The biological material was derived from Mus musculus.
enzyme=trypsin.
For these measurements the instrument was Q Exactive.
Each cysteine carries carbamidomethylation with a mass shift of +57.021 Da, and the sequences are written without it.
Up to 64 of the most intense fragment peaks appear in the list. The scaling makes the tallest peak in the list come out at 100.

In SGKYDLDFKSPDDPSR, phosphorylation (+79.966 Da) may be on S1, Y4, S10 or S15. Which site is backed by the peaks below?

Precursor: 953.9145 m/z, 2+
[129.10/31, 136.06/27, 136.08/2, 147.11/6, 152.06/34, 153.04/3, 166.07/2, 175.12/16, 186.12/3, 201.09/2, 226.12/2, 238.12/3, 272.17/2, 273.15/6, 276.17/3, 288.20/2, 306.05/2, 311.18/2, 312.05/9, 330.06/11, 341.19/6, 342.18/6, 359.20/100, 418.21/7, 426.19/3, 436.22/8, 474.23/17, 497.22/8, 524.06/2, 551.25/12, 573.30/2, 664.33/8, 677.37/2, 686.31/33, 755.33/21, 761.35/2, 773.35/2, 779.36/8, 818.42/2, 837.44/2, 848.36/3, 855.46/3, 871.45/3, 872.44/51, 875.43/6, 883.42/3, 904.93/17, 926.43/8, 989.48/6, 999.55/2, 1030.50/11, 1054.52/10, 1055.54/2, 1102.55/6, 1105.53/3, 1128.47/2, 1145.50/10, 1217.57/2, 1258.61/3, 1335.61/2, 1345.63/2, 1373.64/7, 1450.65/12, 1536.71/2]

The peptide is SGKYDLDFKS[+79.9663]PDDPSR; the site is S10. Ion evidence (y3 at 359.20, y4 at 474.23 and y6 at 686.31) fits S10, not S15. Take b5 at 551.25, b7 at 779.36 and b9 at 1054.52: this evidence fits S10 and not Y4. The signal assigned to b5 at 551.25, b7 at 779.36 and b9 at 1054.52 is compatible with S10 and not with S1.

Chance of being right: 0.99
Matched peaks: 136.08 [Y immonium], 175.12 [y1], 186.12 [int(GK)], 273.15 [b3], 276.17 [int(FK)], 341.19 [y3-H2O], 342.18 [y3-NH3], 359.20 [y3], 418.21 [b4-H2O], 436.22 [b4], 474.23 [y4], 551.25 [b5], 664.33 [b6], 686.31 [y6], 755.33 [y7-H3PO4], 761.35 [b7-H2O], 779.36 [b7], 883.42 [y8-H3PO4], 904.93 [prec-H3PO4^2], 926.43 [b8], 1030.50 [y9-H3PO4], 1054.52 [b9], 1128.47 [y9], 1258.61 [y11-H3PO4], 1335.61 [b12-H3PO4], 1373.64 [y12-H3PO4], 1450.65 [b13-H3PO4], 1536.71 [y13-H3PO4]